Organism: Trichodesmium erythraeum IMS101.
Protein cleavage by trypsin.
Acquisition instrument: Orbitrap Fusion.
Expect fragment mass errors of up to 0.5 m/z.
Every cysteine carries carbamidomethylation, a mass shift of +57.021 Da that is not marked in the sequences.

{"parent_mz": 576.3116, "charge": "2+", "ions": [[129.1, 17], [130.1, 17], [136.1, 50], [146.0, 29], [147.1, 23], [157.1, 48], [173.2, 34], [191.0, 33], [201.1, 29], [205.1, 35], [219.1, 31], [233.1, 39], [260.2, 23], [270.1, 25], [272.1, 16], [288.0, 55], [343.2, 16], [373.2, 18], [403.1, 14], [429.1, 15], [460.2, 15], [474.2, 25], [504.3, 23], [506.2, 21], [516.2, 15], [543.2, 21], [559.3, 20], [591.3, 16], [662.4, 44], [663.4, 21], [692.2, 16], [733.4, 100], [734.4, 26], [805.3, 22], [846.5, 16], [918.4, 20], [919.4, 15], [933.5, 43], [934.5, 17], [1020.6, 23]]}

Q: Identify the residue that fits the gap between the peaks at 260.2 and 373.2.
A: The two peaks differ by 113.0; this matches leucine or isoleucine (L/I), residue mass 113.1.

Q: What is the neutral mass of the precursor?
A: Computed: 1150.609 Da. Method: (m/z − 1.00728) × 2.

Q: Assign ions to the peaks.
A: 733.4 y7, 288.0 b3-H2O, 662.4 y6, 933.5 y9, 191.0 a2, 219.1 b2, 201.1 b2-H2O, 734.4 y7 M+1, 147.1 y1, 260.2 y2, 504.3 y4, 1020.6 y10, 543.2 b6-H2O, 663.4 y6 M+1, 373.2 y3, 934.5 y9 M+1, 130.1 y1-NH3, 129.1 y1-H2O, 846.5 y8, 591.3 y5

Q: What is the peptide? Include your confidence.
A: MSSLAASMILK
Reliability: 0.99

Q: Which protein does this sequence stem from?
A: Methylenetetrahydrofolate reductase (Tery_4692, Q10VR8), residues 56 to 66.

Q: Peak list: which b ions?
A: b2.